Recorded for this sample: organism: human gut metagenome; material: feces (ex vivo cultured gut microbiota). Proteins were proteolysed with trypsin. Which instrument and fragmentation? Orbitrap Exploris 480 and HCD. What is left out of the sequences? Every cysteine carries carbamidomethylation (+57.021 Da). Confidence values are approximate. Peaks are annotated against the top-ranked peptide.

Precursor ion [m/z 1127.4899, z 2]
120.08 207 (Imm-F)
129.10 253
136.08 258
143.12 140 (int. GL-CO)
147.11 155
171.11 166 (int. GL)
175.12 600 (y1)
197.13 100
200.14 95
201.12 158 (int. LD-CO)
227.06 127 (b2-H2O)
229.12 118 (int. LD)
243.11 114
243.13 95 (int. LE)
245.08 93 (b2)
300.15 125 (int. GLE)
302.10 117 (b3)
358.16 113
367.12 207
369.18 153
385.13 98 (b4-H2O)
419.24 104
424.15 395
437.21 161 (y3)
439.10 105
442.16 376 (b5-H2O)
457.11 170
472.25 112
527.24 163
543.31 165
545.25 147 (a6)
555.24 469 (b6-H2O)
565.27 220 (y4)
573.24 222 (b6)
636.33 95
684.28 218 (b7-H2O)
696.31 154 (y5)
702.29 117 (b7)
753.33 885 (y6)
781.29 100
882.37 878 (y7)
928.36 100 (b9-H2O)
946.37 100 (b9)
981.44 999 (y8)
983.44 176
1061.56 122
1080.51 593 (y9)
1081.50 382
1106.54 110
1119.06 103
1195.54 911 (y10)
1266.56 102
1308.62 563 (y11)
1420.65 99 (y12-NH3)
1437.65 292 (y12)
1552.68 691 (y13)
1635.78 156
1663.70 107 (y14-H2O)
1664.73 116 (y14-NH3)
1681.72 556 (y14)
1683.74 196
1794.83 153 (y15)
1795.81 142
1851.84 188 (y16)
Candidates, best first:
1) EDGTGLEDELDVVEGMQFDR - very strong
Modifications: none
Formula: C93H144N24O39S
Error: -4.0 ppm
Bonds covered: 17 of 19
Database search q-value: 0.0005
Observed mass: 2252.965 Da
Termini: one end was not made by the enzyme
Stretches of unproven order: E1-D2, F18-D19